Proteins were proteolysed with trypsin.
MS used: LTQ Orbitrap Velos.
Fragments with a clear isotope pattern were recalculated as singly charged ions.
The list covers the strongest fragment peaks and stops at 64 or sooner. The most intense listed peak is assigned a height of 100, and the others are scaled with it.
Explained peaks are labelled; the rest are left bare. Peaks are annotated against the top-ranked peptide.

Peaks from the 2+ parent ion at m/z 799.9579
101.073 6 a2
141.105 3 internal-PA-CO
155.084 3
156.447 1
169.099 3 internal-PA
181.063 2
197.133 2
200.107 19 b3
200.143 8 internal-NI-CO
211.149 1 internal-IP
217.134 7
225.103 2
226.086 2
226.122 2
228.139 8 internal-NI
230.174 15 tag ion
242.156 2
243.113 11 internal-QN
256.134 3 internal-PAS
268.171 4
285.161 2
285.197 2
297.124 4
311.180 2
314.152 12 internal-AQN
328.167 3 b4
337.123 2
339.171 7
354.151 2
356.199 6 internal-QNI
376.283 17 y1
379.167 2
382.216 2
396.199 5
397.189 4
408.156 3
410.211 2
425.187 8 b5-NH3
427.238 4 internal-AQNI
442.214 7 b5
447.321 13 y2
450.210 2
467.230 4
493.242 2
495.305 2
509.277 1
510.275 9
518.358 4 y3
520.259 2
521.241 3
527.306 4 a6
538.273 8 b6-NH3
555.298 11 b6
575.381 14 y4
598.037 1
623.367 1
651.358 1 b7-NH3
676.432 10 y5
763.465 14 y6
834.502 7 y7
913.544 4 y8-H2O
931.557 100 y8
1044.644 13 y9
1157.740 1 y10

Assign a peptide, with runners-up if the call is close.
{"GAAQNIIPASTGAAK[TMT6plex]": "very strong"}